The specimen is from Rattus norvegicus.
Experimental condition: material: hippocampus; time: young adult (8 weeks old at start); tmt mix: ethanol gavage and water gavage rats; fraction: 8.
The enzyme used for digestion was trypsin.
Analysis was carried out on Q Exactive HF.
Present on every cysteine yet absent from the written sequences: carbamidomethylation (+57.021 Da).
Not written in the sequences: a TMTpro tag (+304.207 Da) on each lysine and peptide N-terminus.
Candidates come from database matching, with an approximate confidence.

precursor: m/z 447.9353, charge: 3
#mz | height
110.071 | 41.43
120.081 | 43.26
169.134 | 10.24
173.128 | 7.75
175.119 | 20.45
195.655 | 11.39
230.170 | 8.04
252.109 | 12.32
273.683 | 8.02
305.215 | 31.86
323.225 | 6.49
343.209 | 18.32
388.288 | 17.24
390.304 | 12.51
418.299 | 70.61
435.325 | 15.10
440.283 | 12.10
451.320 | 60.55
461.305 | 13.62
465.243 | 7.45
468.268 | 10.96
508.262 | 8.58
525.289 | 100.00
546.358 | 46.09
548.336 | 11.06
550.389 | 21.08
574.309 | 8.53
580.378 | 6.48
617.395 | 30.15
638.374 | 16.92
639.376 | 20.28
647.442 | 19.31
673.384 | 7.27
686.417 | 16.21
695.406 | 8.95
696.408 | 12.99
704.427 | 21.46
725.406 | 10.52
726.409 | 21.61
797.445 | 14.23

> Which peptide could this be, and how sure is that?
IQASLGGHVR - almost certain, 99%

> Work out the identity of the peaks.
[(175.119, "y1"), (468.268, "y4"), (525.289, "y5"), (638.374, "y6"), (725.406, "y7"), (418.299, "b1"), (546.358, "b2"), (617.395, "b3"), (704.427, "b4"), (508.262, "y5-17"), (686.417, "b4-18"), (390.304, "a1"), (252.109, "internal GGH"), (110.071, "Imm-H"), (305.215, "tag ion")]